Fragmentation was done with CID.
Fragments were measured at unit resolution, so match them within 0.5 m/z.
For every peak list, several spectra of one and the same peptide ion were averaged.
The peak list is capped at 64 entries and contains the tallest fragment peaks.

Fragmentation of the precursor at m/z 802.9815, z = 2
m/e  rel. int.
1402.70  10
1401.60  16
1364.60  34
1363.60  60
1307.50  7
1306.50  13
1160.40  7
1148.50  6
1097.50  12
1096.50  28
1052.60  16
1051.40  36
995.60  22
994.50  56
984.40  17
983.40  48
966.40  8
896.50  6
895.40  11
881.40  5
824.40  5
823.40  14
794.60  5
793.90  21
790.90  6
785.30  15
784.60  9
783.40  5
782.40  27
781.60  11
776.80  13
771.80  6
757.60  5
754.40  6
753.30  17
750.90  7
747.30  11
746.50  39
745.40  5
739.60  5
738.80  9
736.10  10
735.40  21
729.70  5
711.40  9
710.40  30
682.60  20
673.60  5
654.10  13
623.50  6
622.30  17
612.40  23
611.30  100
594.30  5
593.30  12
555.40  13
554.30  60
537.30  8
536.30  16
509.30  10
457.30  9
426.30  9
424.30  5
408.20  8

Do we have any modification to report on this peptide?
Yes. To be listed: carbamidomethylation on C7.

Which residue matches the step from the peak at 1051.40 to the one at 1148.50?
The match is proline (P): gap 97.10, residue mass 97.05.

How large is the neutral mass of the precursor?
From (m/z − 1.00728) × 2 we get 1603.948 Da.

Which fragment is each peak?
457.30,y5
554.30,y6 +P
611.30,y7 +G
710.40,y8 +V
823.40,y9 +L
983.40,y10 +C[Carbamidomethyl]
1096.50,y11 +L
1306.50,y13 +PI
654.10,y13++
1363.60,y14 +G
682.60,y14++
746.50,y15++ +K
509.30,b5
622.30,b6 +L
782.40,b7 +C[Carbamidomethyl]
895.40,b8 +L
994.50,b9 +V
1051.40,b10 +G
1148.50,b11 +P
1401.60,b14 +PGV
536.30,y6-H2O
593.30,y7-H2O
793.90,precursor-H2O++
555.40,y6 13C
612.40,y7 13C
711.40,y8 13C
783.40,b7 13C
824.40,y9 13C
896.50,b8 13C
984.40,y10 13C
995.60,b9 13C
1052.60,b10 13C
1097.50,y11 13C
1307.50,y13 13C
1364.60,y14 13C
1402.70,b14 13C

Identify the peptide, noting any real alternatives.
IKGPILC[Carbamidomethyl]LVGPPGVGK (0.99)

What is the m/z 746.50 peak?
The peak at m/z 746.50 is the ion y15++, which here means the last 15 residues (KGPILCLVGPPGVGK), charge 2+.

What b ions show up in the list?
b5, b6, b7, b8, b9, b10, b11 and b14.

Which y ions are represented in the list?
y5, y6, y7, y8, y9, y10, y11, y13, y14 and y15.

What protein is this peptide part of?
Lon protease (lon, P0A9M0), residues 347 to 362.